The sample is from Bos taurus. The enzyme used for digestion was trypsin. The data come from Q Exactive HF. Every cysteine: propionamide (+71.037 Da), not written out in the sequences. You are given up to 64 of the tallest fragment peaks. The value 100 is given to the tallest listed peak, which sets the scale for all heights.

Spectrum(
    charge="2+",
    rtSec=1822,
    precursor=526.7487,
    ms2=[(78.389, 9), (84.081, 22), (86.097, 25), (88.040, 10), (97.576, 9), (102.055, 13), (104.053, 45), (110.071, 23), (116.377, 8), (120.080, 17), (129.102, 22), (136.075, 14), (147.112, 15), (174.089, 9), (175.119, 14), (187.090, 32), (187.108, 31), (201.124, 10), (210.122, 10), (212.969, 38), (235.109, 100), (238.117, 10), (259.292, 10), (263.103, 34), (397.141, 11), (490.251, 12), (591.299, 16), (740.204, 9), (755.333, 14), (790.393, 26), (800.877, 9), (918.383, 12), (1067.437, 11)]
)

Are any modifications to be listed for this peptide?
The answer is no.

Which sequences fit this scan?
DFAQTDVEK (prob. 0.98)

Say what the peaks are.
m/z 147.112: y1
m/z 490.251: y4
m/z 591.299: y5
m/z 790.393: y7
m/z 263.103: b2
m/z 129.102: y1-H2O
m/z 88.040: a1
m/z 235.109: a2
m/z 84.081: imm. K-NH3
m/z 102.055: imm. E
m/z 120.080: imm. F

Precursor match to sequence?
The calculated value is m/z 526.7484, and the resulting error is +0.6 ppm.

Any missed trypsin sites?
The peptide contains none.

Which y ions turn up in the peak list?
y1, y4, y5 and y7.